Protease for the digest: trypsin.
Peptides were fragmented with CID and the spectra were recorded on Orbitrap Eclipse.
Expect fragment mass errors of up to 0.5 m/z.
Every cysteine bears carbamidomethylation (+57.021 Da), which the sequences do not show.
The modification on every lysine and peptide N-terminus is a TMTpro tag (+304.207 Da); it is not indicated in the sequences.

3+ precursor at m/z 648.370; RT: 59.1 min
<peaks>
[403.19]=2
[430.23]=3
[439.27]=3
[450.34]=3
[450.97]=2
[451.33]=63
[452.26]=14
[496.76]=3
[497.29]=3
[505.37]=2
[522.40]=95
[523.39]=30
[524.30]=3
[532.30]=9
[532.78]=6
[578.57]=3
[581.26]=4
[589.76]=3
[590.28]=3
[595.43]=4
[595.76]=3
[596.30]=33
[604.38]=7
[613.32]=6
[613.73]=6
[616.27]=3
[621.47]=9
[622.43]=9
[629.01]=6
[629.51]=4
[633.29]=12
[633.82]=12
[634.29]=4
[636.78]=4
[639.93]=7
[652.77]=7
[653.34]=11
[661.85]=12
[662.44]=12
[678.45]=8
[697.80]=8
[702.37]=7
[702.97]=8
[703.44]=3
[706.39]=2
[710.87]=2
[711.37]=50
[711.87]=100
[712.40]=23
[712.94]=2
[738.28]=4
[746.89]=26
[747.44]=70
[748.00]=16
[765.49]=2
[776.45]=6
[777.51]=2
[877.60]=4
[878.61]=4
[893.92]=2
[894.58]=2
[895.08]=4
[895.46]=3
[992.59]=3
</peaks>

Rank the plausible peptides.
VTVTATDADSGVAK
Estimated confidence: 99%
Lower-ranked matches: none found

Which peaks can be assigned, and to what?
451.33 [y1 +K], 522.40 [y2 +A], 621.47 [y3 +V], 678.45 [y4 +G], 765.49 [y5 +S], 776.45 [b5], 877.60 [b6 +T], 992.59 [b7 +D], 532.30 [b8 2+ +A], 633.82 [b10 2+ +DS], 711.87 [b12 2+ +GV], 746.89 [b13 2+ +A], 452.26 [y1 isotope], 523.39 [y2 isotope], 777.51 [b5 isotope]

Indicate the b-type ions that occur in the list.
b5, b6, b7, b8, b10, b12 and b13.

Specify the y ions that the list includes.
y1, y2, y3, y4 and y5.

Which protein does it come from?
Glycosyl hydrolase (KY5_7052c, A0A291QJS6), residues 370 to 383.

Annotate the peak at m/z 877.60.
The peak at m/z 877.60 is b6: the first 6 residues (VTVTAT), charge 1+.